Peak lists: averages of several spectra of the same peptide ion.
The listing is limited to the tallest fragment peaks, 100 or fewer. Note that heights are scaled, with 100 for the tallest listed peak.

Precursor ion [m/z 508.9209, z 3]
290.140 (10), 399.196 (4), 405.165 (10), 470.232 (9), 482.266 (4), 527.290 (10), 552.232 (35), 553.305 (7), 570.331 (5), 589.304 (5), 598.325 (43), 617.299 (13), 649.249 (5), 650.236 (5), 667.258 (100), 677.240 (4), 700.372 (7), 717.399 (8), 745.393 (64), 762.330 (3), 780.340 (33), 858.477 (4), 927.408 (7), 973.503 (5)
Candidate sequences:
- KPPGFAFIDFDDR	0.99
PTMs: none
Monoisotopic mass: 1523.7409 Da
Explained intensity: 93%
Residues the ladder does not order: K1-F5, D12-R13
Fragment annotation:
290.14 → y2
405.17 → y3
552.23 → y4
667.26 → y5
780.34 → y6
927.41 → y7
527.29 → b5
598.33 → b6
745.39 → b7
858.48 → b8
973.50 → b9
649.25 → y5-H2O
650.24 → y5-NH3
762.33 → y6-H2O
570.33 → a6
717.40 → a7
399.20 → PPGF internal
470.23 → PPGFA internal
617.30 → PPGFAF internal

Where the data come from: Biological source: Zea mays. Fragment ions were generated by CID.